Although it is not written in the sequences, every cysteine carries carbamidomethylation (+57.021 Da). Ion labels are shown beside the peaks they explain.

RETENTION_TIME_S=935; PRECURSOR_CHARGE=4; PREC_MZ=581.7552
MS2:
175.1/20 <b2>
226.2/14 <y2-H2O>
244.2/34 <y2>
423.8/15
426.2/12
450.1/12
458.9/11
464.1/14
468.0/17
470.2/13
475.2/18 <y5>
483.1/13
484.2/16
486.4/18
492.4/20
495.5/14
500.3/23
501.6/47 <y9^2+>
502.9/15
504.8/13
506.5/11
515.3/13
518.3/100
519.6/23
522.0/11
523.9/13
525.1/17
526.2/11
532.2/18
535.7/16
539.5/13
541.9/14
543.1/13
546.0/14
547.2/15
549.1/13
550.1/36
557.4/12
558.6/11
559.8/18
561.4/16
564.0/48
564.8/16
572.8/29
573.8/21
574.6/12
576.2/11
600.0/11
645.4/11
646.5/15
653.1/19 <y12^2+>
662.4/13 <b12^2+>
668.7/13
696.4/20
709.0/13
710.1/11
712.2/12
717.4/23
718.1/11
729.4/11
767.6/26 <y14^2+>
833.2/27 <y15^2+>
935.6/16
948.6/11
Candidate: SSM(+15.99)NSHMTQSTDNRQQSGSPK (0.55); SSMNSHM(+15.99)TQSTDNRQQSGSPK (0.45)
Protein: CDKN2A-interacting protein (Cdkn2aip, Q8BI72)
Residues: 244-264

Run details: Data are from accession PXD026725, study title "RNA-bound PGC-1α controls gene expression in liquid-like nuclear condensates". Origin (species): Mus musculus. The proteins were cleaved with trypsin. Expect fragment mass errors of up to 0.5 m/z.